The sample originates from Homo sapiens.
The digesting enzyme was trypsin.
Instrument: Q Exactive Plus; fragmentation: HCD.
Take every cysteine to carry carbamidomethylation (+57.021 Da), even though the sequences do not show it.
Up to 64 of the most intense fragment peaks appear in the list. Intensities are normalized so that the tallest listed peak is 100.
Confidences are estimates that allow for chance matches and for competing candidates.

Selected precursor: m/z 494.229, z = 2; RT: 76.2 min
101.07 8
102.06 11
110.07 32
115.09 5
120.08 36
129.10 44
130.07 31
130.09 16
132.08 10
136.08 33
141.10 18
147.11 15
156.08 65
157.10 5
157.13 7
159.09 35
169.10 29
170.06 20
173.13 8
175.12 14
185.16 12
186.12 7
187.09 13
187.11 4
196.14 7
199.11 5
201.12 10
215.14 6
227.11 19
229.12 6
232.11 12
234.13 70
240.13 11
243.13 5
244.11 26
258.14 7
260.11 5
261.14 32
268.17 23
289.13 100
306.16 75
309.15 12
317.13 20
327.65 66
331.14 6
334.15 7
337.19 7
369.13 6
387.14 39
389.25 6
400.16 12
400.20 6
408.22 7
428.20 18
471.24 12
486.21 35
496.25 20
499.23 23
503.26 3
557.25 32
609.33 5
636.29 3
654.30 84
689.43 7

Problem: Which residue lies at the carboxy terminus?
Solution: H, that is, histidine.

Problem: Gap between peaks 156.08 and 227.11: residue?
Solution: A difference of 71.03 is observed; it matches alanine (A), residue mass 71.04.

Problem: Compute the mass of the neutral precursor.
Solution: The neutral mass is 986.443 Da, from (m/z − 1.00728) × 2.

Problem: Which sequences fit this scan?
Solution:
1) WFPAVCAH 0.99

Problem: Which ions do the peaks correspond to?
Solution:
110.07 imm H
120.08 imm F
156.08 y1
159.09 imm W
227.11 y2
268.17 int PAV
306.16 a2
327.65 y6++
331.14 int AVC
334.15 b2
369.13 y3-H2O
387.14 y3
428.20 int PAVC
486.21 y4
499.23 int PAVCA
557.25 y5
654.30 y6

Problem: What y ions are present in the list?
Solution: y1, y2, y3, y4, y5 and y6.

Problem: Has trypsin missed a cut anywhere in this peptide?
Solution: Zero missed sites.

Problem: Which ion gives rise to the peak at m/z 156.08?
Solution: The peak at m/z 156.08 is y1: the last residue (H), charge 1+.